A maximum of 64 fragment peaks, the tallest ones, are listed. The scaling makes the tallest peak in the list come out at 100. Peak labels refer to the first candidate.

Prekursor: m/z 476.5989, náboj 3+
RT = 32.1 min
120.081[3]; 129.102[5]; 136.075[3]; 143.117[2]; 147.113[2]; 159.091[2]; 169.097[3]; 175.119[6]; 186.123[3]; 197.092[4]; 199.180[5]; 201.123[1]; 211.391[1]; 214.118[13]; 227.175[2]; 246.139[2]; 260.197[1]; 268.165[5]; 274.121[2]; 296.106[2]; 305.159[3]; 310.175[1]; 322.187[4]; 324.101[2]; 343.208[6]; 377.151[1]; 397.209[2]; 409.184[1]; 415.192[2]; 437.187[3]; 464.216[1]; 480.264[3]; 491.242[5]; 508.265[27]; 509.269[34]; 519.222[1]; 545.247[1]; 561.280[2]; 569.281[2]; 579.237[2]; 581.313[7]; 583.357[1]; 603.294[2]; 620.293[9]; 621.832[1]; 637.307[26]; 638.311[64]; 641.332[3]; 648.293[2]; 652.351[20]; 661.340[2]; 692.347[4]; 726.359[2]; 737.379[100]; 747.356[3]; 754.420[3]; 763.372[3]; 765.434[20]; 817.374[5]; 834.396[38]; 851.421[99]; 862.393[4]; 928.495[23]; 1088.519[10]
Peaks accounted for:
  175.119 y1 +R
  343.208 y3 +PA
  480.264 y4 +H
  581.313 y5 +T
  652.351 y6 +A
  765.434 y7 +L
  928.495 y8 +Y
  1088.519 y9 +C(+57.02)
  227.175 b2 +LL
  199.180 a2
  136.075 immonium Y
Match: LLLC(+57.02)YLATHPAR (0.99)
Modifications: carbamidomethylation on C4; Bond coverage: 9 of 11; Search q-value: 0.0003; Residues the ladder does not order: P10-A11

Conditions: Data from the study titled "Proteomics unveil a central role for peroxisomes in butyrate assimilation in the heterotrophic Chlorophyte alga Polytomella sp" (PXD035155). Taxon: Polytomella sp. SAG 198.80. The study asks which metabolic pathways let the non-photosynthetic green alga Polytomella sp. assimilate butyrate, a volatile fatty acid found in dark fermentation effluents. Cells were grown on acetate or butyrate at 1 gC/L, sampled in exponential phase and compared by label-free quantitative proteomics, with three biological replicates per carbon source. The proteins underwent trypsin digestion. MS instrument: Q Exactive HF.